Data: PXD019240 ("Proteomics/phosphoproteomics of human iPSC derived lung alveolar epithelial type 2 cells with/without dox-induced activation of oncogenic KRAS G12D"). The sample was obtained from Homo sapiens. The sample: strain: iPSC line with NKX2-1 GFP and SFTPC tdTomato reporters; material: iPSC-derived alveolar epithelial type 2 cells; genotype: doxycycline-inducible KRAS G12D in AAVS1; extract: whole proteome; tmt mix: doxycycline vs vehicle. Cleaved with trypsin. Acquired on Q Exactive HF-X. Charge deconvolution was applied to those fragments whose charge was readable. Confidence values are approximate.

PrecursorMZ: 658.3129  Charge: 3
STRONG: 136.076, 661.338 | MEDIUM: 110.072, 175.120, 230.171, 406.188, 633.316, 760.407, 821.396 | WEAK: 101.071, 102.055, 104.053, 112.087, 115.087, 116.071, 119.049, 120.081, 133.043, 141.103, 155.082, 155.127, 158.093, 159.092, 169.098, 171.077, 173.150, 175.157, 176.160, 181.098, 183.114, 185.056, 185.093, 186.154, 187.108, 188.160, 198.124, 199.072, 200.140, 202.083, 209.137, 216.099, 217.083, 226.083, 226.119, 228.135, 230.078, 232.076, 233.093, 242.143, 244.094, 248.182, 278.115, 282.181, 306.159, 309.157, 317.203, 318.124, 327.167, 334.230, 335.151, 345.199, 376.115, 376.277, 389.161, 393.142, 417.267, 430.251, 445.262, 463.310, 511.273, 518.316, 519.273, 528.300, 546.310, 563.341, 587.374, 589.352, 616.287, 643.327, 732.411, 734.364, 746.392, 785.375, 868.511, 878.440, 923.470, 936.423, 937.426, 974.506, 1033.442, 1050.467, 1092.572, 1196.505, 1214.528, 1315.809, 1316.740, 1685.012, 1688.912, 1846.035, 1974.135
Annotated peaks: imm Q at 101.07 | imm R-NH3 at 112.09 | imm C(cam) at 133.04 | imm Y at 136.08 | y1-NH3 at 158.09 | y1 at 175.12 | int(TD-H2O) at 199.07 | int(NL-CO) at 200.14 | int(ND-CO) at 202.08 | int(TN) at 216.10 | int(TD) at 217.08 | int(NL) at 228.14 | int(ND) at 230.08 | intact tag at 230.17 | int(AC(+57.02)) at 232.08 | int(YN) at 278.12 | b1 at 317.20 | y2-NH3 at 318.12 | y2 at 335.15 | y3-NH3 at 389.16 | int(YND) at 393.14 | y3 at 406.19 | a2 at 417.27 | b2 at 445.26 | a3 at 518.32 | y4 at 519.27 | b3-H2O at 528.30 | b3 at 546.31 | y5-NH3 at 616.29 | y5 at 633.32 | b4-H2O at 643.33 | b4 at 661.34 | a5 at 732.41 | y6 at 734.36 | b5 at 760.41 | y7 at 821.40 | b6 at 923.47 | y8 at 936.42 | y9-NH3 at 1033.44 | y9 at 1050.47 | y10-NH3 at 1196.51
First choice: (+229.16)-SQTDVYNDSTNLAC(+57.02)R, probability 99%
Theoretical neutral mass: 1971.9159 Da
Explained intensity: 74%
Bond coverage: 14 of 14
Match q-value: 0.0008
Protein's organism: Homo sapiens